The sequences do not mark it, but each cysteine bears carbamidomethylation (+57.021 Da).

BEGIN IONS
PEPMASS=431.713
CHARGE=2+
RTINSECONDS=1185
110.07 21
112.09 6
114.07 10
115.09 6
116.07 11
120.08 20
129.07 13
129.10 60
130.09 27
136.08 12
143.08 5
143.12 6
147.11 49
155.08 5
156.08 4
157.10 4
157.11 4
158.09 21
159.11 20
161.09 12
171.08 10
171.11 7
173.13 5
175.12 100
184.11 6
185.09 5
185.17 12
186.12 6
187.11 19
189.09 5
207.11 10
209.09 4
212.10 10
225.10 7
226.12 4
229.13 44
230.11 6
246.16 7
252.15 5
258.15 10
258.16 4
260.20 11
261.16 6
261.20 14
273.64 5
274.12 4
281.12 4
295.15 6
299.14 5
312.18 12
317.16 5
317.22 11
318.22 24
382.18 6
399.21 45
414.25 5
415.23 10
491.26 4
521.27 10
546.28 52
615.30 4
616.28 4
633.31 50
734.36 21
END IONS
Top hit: GATSFSHR [0.99]
Modified residues: none
Intensity explained: 49%
Source protein: LIM domain only 7 (Lmo7, A0AAQ4VMW3)
Species: Mus musculus
Observed mass: 861.411 Da
Cleavage: one end was not made by the enzyme
Order not fixed by the main ion series: G1-A2
Identified fragments: imm. H = 110.07, imm. R-NH3 = 112.09, imm. F = 120.08, b(2) = 129.07, y(1)-H2O = 157.11, y(1)-NH3 = 158.09, internal TS-CO = 161.09, internal TS-H2O = 171.08, y(1) = 175.12, internal TS = 189.09, b(3)-H2O = 212.10, internal SH = 225.10, b(3) = 230.11, y(4)++ = 273.64, y(2)-NH3 = 295.15, b(4)-H2O = 299.14, y(2) = 312.18, y(5)++ = 317.16, y(3)-NH3 = 382.18, y(3) = 399.21, y(4) = 546.28, y(5)-H2O = 615.30, y(5)-NH3 = 616.28, y(5) = 633.31, y(6) = 734.36

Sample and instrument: The sample was prepared from Mus musculus. Recorded for this sample: strain: C57BL/6J; material: isolated lung alveolar type 2 cells; genotype: Sftpc I73T knock-in with Emc3 deletion in AT2 cells (I73T/CreERT;Emc3 flox/flox). The protein sample was treated with trypsin for digestion. Spectra were recorded on Q Exactive HF using HCD fragmentation.